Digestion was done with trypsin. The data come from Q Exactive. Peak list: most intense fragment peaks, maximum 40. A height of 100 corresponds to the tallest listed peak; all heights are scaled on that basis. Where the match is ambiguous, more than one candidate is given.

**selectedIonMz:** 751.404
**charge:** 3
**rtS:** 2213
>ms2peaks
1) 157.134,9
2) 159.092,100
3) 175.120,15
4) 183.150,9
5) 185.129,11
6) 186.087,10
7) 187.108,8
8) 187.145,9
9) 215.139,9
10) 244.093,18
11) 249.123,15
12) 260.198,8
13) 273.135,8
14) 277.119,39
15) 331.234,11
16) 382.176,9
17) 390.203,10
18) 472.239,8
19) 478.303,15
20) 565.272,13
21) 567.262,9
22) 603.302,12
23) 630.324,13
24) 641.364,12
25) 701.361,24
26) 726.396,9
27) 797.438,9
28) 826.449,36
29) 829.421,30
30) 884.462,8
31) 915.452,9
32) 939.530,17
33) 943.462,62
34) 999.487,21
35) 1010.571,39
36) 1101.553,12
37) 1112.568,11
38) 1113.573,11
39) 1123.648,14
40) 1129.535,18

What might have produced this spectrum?
1. TARETAAQNWIALGQYFAIK | confident

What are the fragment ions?
157.13,int. IA-CO
159.09,Imm-W
185.13,int. IA
186.09,int. GQ
260.20,y2
331.23,y3
382.18,int. YFA
472.24,b9(2+)
478.30,y4
565.27,b10(2+)
630.32,b6
641.36,y5
701.36,b7
826.45,y7
829.42,b8
939.53,y8
943.46,b9
1010.57,y9
1101.55,a10
1123.65,y10
1129.54,b10

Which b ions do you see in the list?
b6, b7, b8, b9 and b10.